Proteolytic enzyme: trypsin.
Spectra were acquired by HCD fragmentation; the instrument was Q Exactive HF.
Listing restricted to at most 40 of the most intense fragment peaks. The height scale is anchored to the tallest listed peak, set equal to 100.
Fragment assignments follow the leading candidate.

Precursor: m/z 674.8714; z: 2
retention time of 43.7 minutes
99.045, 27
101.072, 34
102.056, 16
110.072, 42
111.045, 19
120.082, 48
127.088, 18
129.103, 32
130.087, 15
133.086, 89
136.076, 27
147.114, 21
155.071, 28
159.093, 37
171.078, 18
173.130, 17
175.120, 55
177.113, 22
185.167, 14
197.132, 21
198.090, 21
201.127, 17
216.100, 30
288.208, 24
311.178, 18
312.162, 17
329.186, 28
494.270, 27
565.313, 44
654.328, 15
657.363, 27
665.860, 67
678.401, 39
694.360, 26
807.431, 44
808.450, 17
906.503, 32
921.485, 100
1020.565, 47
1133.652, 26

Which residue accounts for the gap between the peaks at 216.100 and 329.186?
The gap equals 113.086 and corresponds to leucine or isoleucine (L/I), which has a residue mass of 113.084.

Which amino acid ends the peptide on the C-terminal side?
Arginine, i.e. R.

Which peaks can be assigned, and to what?
101.07 is a1, 102.06 is Imm-E, 120.08 is Imm-F, 173.13 is SL-28 internal, 175.12 is y1, 198.09 is b2-18, 201.13 is SL internal, 216.10 is b2, 311.18 is b3-18, 312.16 is b3-17, 329.19 is b3, 494.27 is y4, 565.31 is y5, 665.86 is prec-18(2+), 678.40 is y6, 807.43 is y7, 921.49 is y8, 1020.57 is y9, 1133.65 is y10

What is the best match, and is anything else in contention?
QSLVNELAFTAR
Match probability: 0.99
Close rivals: -

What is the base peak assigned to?
At m/z 921.485: y8, corresponding to the last 8 residues (NELAFTAR), charge 1+.